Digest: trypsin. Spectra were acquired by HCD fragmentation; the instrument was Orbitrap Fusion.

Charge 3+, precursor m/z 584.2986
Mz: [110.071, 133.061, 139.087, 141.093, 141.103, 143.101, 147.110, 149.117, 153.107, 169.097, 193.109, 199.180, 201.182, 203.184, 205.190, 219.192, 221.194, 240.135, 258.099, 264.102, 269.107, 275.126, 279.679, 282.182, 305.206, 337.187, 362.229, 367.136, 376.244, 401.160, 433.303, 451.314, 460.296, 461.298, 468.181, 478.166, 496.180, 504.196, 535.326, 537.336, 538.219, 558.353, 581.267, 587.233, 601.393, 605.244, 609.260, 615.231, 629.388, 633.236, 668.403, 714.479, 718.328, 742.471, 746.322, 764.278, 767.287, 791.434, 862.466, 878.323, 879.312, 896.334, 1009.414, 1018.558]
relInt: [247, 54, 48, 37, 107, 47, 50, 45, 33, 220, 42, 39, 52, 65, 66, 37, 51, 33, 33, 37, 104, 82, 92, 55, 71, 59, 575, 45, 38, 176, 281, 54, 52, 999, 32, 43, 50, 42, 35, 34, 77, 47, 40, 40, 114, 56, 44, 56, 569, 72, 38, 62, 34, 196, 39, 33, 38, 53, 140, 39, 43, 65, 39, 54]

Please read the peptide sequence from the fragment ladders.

With m/z 584.2986 and charge 3+, the precursor has a neutral mass of 1749.874 Da.

y series, reading in from the C-terminus, initial value water plus a proton (19.018):
y1 133.061: +114.043 = N
y2 264.102: +131.041 = M
y3 401.160: +137.058 = H
y4 538.219: +137.059 = H
y6 767.287: +229.068 = possibly D + N (order not shown)
y7 896.334: +129.047 = E
y8 1009.414: +113.080 = L/I
Between the last y ion and the whole peptide (MH+): 741.47 = residues left unassigned

b ions: N-terminus first, starting mass one proton (1.007):
b1 362.229: +361.222 = G with the terminal +304.21
b2 461.298: +99.069 = V
b3 558.353: +97.055 = P
b4 629.388: +71.035 = A
b5 742.471: +113.083 = L/I

Together the steps give [iTRAQ8plex]-GVPALLE[gap 229.068]HHMN, with each open stretch written as its mass. I and L are not distinguished.

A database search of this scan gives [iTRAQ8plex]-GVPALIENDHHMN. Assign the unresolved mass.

Gap 229.068 -> ND (229.070)
Total: 1749.878 Da calculated, 1749.874 Da from the precursor.

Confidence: 0.99
Assignments: 110.071 (Imm-H), 133.061 (y(1)), 141.103 (int. PA-28), 169.097 (int. PA), 264.102 (y(2)), 269.107 (int. HM), 275.126 (int. HH), 282.182 (int. PAL), 362.229 (b(1)), 367.136 (int. NDH), 401.160 (y(3)), 433.303 (a(2)), 461.298 (b(2)), 496.180 (int. ENDH), 504.196 (int. NDHH), 538.219 (y(4)), 558.353 (b(3)), 601.393 (a(4)), 629.388 (b(4)), 714.479 (a(5)), 742.471 (b(5)), 767.287 (y(6)), 878.323 (y(7)-18), 879.312 (y(7)-17), 896.334 (y(7)), 1009.414 (y(8))